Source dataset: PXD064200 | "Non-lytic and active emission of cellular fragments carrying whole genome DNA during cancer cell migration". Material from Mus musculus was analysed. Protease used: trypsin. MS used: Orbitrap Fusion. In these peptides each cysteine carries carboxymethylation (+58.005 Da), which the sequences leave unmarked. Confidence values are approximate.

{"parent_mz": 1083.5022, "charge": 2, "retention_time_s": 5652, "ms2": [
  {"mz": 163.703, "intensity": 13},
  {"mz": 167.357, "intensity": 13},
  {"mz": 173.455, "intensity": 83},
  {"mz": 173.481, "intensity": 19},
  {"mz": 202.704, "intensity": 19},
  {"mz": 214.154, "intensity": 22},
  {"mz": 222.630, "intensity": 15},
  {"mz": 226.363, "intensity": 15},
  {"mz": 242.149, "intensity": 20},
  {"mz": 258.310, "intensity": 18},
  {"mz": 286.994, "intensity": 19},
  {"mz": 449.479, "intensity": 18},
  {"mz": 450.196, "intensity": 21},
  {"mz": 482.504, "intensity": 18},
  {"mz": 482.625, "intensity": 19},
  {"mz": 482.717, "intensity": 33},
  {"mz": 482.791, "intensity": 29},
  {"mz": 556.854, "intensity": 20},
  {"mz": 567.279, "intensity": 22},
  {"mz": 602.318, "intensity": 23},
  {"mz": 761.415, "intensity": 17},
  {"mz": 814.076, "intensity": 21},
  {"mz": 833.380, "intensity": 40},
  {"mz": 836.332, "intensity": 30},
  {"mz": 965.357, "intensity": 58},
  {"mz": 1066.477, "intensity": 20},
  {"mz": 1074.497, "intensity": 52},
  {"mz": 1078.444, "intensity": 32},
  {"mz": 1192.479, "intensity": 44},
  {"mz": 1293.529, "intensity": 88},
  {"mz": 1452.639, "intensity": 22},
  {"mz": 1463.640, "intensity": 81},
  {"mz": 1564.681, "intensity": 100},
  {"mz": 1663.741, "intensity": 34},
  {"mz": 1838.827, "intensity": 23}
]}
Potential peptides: {"QLSSSVTGLTNIEEENCQR": "confident"}
Modified residues: only the fixed ones
Chemical formula: C86H144N26O37S
Calculated monoisotopic mass: 2164.9906 Da
Error: -0.4 ppm
Share of listed intensity explained: 49%
Backbone bonds with an ion: 8 of 18
Neutral mass: 2164.990 Da
Order not shown by the fragments: Q1-L2, G8-L9, E13-R19
Marked peaks: {"y13": 1564.681, "y10": 1293.529, "y12": 1463.640, "y7": 965.357, "prec-H2O++": 1074.497, "y9": 1192.479, "y14": 1663.741, "y8": 1078.444, "b6": 602.318, "a2": 214.154, "b2": 242.149}